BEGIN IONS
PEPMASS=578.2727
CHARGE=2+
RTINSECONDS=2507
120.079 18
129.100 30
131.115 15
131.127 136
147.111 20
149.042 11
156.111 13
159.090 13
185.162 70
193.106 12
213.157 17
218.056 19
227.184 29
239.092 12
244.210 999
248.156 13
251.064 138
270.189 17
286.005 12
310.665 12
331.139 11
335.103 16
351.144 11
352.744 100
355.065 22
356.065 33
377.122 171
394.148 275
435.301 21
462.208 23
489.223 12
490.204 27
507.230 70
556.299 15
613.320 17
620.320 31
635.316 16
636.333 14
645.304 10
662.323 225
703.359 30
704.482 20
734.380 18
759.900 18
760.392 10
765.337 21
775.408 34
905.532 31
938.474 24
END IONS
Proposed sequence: GC[+57.0215]GFVQFANR
How sure: highly likely
Elemental formula: C50H74N16O14S | Mass error: +1.5 ppm | Explained intensity: 3% | Measured neutral mass: 1154.531 Da
Labelled peaks:
imm F: 120.08
b2: 218.06
y5: 635.32
y6: 734.38
y8: 938.47

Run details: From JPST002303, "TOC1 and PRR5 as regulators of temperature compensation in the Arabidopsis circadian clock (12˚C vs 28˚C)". Sample: Arabidopsis thaliana. Proteins were subjected to digestion with trypsin. Instrument: Orbitrap Exploris 480, HCD.